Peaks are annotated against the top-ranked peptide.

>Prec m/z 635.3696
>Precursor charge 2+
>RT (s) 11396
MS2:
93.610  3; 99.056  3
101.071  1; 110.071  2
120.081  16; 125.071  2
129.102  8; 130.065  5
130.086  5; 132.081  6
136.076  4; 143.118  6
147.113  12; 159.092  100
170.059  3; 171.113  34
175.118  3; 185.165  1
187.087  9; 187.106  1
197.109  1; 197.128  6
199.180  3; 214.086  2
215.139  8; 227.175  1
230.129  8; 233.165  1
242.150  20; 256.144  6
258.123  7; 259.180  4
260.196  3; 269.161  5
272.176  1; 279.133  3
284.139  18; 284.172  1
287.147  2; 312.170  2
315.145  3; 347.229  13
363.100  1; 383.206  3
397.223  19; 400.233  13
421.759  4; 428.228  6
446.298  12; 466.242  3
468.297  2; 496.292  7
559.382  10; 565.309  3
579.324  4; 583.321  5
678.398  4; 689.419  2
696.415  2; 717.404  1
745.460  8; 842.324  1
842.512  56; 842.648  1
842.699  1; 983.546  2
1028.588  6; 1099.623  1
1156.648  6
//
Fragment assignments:
129.102  y1-H2O
130.086  y1-NH3
143.118  a2
147.113  y1
159.092  W immonium
171.113  b2
187.106  int. VS
230.129  int. AW-CO
242.150  b3
256.144  int. WP-CO
258.123  int. AW
260.196  y2
284.139  int. WP
315.145  int. GAW
347.229  y3
397.223  int. PWI
400.233  a4
421.759  y7++
428.228  b4
446.298  y4
496.292  int. PWIV
559.382  y5
583.321  int. PWIVS
745.460  y6
842.512  y7
1028.588  y8
1099.623  y9
1156.648  y10
Top candidate: LGAWPWIVSLK
Confidence: high
PTMs: none; Chemical formula: C64H96N14O13; Calculated mass: 1268.7281 Da; Mass error: -2.7 ppm; Backbone bonds with an ion: 10 of 10; Organism: Taeniopygia guttata; Measured neutral mass: 1268.725 Da; Stretches of unproven order: none

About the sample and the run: The analysed material came from Taeniopygia guttata. Sample details: run type: fraction series; extract: RIPA buffer protein extract, SDS-PAGE in-gel tryptic digest. Protein digestion was performed with trypsin. Instrument: Q Exactive (fragmentation by HCD).